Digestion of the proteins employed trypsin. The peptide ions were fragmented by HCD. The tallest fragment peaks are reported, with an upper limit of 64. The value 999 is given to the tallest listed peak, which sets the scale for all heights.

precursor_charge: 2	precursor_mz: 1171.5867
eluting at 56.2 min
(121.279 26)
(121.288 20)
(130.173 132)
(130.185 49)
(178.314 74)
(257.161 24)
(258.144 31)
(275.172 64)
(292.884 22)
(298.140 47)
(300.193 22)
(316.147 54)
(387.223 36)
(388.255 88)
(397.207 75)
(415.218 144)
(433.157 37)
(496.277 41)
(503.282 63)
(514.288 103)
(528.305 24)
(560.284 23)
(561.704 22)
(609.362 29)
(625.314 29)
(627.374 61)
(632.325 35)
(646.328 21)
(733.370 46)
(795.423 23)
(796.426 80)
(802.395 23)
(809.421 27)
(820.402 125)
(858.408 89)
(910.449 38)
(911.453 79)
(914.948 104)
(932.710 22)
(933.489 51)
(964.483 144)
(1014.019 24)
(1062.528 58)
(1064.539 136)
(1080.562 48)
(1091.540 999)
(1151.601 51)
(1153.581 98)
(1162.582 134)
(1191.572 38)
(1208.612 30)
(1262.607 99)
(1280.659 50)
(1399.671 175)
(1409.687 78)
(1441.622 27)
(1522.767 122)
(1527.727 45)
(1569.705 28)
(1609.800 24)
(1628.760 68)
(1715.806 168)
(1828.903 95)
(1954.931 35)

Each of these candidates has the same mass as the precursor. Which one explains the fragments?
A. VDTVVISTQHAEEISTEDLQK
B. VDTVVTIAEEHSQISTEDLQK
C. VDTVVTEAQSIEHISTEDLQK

A, VDTVVISTQHAEEISTEDLQK. Ion types: b and y; matched: 31 for A, 19 for B and 19 for C.

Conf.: 99%
Ions assigned:
257.161  y_2-H2O
258.144  y_2-NH3
275.172  y_2
298.140  b_3-H2O
300.193  internal-TVV
316.147  b_3
387.223  a_4
388.255  y_3
397.207  b_4-H2O
415.218  b_4
433.157  internal-STED
496.277  b_5-H2O
503.282  y_4
514.288  b_5
609.362  b_6-H2O
627.374  b_6
632.325  y_5
733.370  y_6
802.395  y_7-H2O
820.402  y_7
858.408  y_15^2
911.453  b_17-H2O^2
914.948  y_16^2
933.489  y_8
964.483  y_17^2
1014.019  y_18^2
1062.528  y_9
1064.539  y_19^2
1080.562  b_10
1151.601  b_11
1162.582  parent-H2O^2
1191.572  y_10
1262.607  y_11
1280.659  b_12
1399.671  y_12
1409.687  b_13
1522.767  b_14
1527.727  y_13
1609.800  b_15
1628.760  y_14
1715.806  y_15
1828.903  y_16
1954.931  b_18